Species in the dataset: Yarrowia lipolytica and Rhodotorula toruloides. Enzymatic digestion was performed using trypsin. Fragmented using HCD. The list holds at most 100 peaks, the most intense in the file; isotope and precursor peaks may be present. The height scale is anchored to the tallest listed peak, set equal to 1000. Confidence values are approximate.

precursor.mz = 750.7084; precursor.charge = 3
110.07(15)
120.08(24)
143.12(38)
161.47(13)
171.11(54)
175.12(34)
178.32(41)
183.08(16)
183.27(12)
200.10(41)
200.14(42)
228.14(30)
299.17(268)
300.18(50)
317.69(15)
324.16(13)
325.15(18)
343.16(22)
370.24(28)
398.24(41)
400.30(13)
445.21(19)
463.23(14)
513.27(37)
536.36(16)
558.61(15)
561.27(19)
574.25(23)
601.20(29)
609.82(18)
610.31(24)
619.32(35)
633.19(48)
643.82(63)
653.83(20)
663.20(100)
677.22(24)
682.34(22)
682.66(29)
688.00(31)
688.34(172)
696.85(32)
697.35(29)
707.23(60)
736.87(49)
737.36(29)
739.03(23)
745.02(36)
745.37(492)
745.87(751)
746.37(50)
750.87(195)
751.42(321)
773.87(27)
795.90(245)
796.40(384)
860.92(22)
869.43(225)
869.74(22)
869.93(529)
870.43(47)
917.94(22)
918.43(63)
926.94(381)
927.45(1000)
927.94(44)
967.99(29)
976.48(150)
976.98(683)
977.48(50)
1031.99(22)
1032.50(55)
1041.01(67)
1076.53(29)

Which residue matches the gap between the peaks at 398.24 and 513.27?
Delta = 115.03; match: aspartate (D) (residue mass 115.03).

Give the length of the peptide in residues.
The peptide has 21 residues.

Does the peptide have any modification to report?
None to report.

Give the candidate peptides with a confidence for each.
VAQVDFTPSSPTASSRPPSYR - high

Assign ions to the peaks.
120.08 (immonium F), 143.12 (a2), 171.11 (b2), 175.12 (y1), 200.10 (AQ internal), 200.14 (QV-28 internal), 228.14 (QV internal), 299.17 (b3), 300.18 (b3 isotope), 343.16 (QVD internal), 370.24 (a4), 398.24 (b4), 445.21 (PPSY internal), 513.27 (b5), 609.82 (y11^2+), 610.31 (y11^2+ isotope), 619.32 (y5), 688.34 (y13-17^2+), 696.85 (y13^2+), 697.35 (y13^2+ isotope), 736.87 (y14-17^2+), 737.36 (y14-17^2+ isotope), 745.37 (y14^2+), 745.87 (y14^2+ isotope), 746.37 (y14^2+ 2nd isotope), 795.90 (y15^2+), 796.40 (y15^2+ isotope), 860.92 (y16-17^2+), 869.43 (y16^2+), 917.94 (y17-18^2+), 918.43 (y17-17^2+), 926.94 (y17^2+), 976.48 (y18^2+), 1031.99 (y19-17^2+), 1032.50 (b10)

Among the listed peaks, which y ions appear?
y1, y5, y11, y13, y14, y15, y16, y17 and y18.